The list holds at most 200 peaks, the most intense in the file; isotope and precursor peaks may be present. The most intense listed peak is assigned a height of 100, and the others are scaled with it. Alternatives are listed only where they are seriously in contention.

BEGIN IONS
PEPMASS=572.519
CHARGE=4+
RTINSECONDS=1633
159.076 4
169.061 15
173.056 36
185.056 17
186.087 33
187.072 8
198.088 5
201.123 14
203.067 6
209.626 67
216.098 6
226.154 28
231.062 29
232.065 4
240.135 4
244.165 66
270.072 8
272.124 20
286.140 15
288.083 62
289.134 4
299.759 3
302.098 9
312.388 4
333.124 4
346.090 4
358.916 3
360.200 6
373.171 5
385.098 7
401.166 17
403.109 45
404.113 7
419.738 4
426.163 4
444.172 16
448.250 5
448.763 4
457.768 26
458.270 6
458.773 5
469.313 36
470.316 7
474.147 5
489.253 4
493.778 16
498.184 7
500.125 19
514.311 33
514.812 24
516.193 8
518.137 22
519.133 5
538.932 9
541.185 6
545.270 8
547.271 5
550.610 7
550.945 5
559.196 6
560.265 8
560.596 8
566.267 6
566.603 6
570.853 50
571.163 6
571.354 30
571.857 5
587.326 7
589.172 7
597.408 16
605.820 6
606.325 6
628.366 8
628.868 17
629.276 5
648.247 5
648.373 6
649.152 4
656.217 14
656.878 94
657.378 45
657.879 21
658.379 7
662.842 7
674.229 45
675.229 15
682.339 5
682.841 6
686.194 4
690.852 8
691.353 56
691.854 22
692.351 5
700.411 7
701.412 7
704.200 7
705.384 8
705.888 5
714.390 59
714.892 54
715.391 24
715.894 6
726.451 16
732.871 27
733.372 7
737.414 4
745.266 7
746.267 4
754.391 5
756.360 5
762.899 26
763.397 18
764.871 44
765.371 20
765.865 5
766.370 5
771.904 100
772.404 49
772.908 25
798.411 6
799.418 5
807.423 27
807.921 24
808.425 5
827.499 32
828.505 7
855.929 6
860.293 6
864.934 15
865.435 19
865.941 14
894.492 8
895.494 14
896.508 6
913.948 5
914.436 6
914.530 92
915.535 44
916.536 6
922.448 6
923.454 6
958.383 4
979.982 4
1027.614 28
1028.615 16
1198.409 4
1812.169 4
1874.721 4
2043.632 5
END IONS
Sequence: GVDGDN(+0.98)DADDGDLLSTEKPKPK
Estimated probability: 98%
Explained intensity: 69% | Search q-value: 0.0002
Ion assignments: 159.076 int. DA-CO, 173.056 int. DG, 187.072 int. DA, 201.123 int. LS, 203.067 int. DN(+0.98)-CO, 226.154 y2-H2O+, 231.062 int. DN(+0.98), 232.065 int. DN(+0.98) 13C, 244.165 y2+, 272.124 b3+, 286.140 int. GDL, 288.083 int. DGD, 302.098 int. N(+0.98)DA, 346.090 int. DN(+0.98)D, 401.166 int. DGDL, 403.109 int. DGDN(+0.98), 404.113 int. DGDN(+0.98) 13C, 426.163 b5-H2O+, 444.172 b5+, 448.763 y8-H2O++, 457.768 y8++, 458.270 y8++ 13C, 458.773 y8++ 13C2, 469.313 y4+, 470.316 y4+ 13C, 514.311 y9++, 514.812 y9++ 13C, 541.185 b6-H2O+, 559.196 b6+, 570.853 y10++, 571.354 y10++ 13C, 571.857 y10++ 13C2, 597.408 y5+, 628.366 y11++, 656.217 b7-H2O+, 656.878 y12++, 657.378 y12++ 13C, 657.879 y12++ 13C2, 658.379 y12++ 13C3, 674.229 b7+, 675.229 b7+ 13C, 705.384 y13-H2O++, 705.888 y13-H2O++ 13C, 714.390 y13++, 714.892 y13++ 13C, 715.391 y13++ 13C2, 715.894 y13++ 13C3, 726.451 y6+, 745.266 b8+, 746.267 b8+ 13C, 762.899 y14-H2O++, 763.397 y14-H2O++ 13C, 771.904 y14++, 772.404 y14++ 13C, 772.908 y14++ 13C2, 798.411 y15-H2O++, 807.423 y15++, 807.921 y15++ 13C, 808.425 y15++ 13C2, 827.499 y7+, 828.505 y7+ 13C, 855.929 y16-H2O++, 860.293 b9+, 864.934 y16++, 865.435 y16++ 13C, 865.941 y16++ 13C2, 914.530 y8+, 915.535 y8+ 13C, 916.536 y8+ 13C2, 922.448 y17++, 1027.614 y9+, 1028.615 y9+ 13C

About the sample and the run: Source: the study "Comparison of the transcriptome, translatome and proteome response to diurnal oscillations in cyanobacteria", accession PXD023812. Sample source (organism): Synechocystis sp. PCC 6803 substr. GT-I. Conditions of this sample: strain: PCC 6803 substrain GT-I; material: cells; medium: BG-11; setting: turbidostat photobioreactor, artificial day-night light regime, 7% CO2. Proteolysis: trypsin. Run on Q Exactive HF, fragmented with HCD.